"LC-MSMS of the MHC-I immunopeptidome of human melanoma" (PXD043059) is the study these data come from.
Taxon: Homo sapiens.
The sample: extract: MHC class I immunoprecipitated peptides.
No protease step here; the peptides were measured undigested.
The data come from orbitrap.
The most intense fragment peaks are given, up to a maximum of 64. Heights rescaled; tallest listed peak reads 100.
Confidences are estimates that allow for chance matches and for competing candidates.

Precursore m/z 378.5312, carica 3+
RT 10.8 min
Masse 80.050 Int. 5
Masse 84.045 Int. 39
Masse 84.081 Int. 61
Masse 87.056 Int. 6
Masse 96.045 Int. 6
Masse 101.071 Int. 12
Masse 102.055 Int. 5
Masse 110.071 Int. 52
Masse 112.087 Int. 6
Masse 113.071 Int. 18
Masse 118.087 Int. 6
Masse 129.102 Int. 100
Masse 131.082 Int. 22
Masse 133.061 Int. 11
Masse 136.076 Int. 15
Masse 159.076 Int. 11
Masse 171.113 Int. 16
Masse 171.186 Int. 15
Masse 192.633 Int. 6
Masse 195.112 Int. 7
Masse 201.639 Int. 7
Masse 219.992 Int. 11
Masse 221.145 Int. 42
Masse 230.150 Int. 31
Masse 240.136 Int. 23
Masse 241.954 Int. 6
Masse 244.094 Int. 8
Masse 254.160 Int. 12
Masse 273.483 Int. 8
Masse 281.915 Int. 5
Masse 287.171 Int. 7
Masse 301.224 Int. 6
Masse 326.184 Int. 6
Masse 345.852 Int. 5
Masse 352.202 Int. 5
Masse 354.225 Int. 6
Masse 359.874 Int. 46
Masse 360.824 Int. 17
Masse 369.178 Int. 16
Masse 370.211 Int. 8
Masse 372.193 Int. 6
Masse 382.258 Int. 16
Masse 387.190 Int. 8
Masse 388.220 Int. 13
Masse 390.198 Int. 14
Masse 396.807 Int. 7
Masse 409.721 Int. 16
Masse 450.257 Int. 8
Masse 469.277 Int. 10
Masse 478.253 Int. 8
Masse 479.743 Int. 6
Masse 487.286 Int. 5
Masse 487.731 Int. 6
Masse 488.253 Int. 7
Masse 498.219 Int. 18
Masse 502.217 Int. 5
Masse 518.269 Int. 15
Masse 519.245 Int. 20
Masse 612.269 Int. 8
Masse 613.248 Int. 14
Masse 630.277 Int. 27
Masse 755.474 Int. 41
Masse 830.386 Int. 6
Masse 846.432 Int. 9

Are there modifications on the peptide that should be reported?
No, none.

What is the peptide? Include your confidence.
GTKTVQEKEN
Conf.: 0.99

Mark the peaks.
immonium E-H2O: 84.045
immonium K-NH3: 84.081
immonium N: 87.056
immonium Q: 101.071
immonium E: 102.055
a2: 131.082
y1: 133.061
b2: 159.076
y2-H2O: 244.094
b3: 287.171
b4-H2O: 370.211
b4: 388.220
y3: 390.198
b5-H2O: 469.277
y8-NH3++: 479.743
b5: 487.286
y8++: 488.253
y4-NH3: 502.217
y4: 519.245
y5-NH3: 630.277
y7-NH3: 830.386

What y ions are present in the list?
y1, y3, y4 and y8.

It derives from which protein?
Large ribosomal subunit protein uL2 (RPL8, P62917), residues 248 to 257.

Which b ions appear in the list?
b2, b3, b4 and b5.

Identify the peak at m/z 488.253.
It is y8++ at m/z 488.253: the last 8 residues (KTVQEKEN), charge 2+.